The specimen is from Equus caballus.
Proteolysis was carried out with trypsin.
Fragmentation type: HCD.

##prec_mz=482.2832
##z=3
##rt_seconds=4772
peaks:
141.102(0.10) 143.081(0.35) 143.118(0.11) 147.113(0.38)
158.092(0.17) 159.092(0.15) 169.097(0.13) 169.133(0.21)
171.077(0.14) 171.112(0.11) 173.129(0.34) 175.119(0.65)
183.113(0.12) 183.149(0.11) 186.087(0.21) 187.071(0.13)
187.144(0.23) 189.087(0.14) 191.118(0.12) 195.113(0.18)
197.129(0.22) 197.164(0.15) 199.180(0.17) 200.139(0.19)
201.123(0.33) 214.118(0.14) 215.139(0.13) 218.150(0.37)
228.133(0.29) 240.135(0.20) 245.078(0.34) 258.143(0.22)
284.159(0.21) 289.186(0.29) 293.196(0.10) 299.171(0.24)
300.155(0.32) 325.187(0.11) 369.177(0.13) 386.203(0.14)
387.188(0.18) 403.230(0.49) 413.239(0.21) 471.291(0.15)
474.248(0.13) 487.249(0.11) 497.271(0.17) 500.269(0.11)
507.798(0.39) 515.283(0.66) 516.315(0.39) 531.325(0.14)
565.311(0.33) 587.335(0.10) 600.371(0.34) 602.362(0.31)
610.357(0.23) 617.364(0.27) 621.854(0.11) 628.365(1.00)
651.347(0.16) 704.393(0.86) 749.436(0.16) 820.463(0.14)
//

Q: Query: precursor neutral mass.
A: Result 1443.828 Da; calc: (m/z − 1.00728) × 3.

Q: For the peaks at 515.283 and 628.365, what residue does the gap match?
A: The spacing comes out at 113.082. That corresponds to leucine or isoleucine (L/I), residue mass 113.084.

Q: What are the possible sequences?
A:
1. KSLGELISTLNAAK [99%]

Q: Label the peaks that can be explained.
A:
m/z 147.113: y1
m/z 218.150: y2
m/z 289.186: y3
m/z 403.230: y4
m/z 516.315: y5
m/z 617.364: y6
m/z 704.393: y7
m/z 515.283: b5
m/z 258.143: b5²⁺
m/z 628.365: b6
m/z 200.139: y2-H2O
m/z 201.123: y2-NH3
m/z 386.203: y4-NH3
m/z 497.271: b5-H2O
m/z 610.357: b6-H2O
m/z 600.371: a6
m/z 299.171: internal-LNA
m/z 300.155: internal-LGE
m/z 387.188: internal-SLGE
m/z 413.239: internal-LGEL

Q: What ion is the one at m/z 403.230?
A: The ion at m/z 403.230 is y4, corresponding to the last 4 residues (NAAK), charge 1+.

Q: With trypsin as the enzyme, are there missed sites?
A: 1, C-terminal to K1.